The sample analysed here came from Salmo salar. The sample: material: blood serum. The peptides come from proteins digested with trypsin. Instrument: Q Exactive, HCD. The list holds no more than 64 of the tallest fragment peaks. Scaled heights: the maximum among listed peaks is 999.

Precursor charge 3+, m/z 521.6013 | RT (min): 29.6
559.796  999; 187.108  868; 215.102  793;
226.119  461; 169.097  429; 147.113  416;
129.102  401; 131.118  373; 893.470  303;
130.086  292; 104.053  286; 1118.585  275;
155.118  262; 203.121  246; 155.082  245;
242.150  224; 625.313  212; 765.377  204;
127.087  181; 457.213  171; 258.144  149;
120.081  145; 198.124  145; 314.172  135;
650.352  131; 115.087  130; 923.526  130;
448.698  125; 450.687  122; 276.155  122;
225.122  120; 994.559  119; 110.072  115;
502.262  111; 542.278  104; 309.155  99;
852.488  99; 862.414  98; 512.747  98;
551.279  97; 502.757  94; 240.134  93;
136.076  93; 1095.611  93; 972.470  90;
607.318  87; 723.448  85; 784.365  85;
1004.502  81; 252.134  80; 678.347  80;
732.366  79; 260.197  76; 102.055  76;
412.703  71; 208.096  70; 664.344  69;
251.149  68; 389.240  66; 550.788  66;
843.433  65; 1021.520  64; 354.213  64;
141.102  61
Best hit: VDVMPQKDFNLEK - firm
Modified residues: none
Elemental formula: C69H111N17O22S
Share of listed intensity explained: 60%
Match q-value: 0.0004
Stretches of unproven order: F9-N10
Marked peaks:
- immonium E, 102.055
- immonium M, 104.053
- immonium F, 120.081
- y1-18, 129.102
- y1-17, 130.086
- y1, 147.113
- a2, 187.108
- int. PQ-28, 198.124
- b2, 215.102
- int. PQ, 226.119
- y2-18, 258.144
- y2, 276.155
- b3, 314.172
- int. PQK, 354.213
- y3, 389.240
- y8-18^2, 502.262
- y8-17^2, 502.757
- y9-18^2, 550.788
- y9-17^2, 551.279
- y9^2, 559.796
- y10^2, 625.313
- y5, 650.352
- y12^2, 732.366
- y6, 765.377
- y7, 893.470
- y8-17, 1004.502
- y8, 1021.520
- y9, 1118.585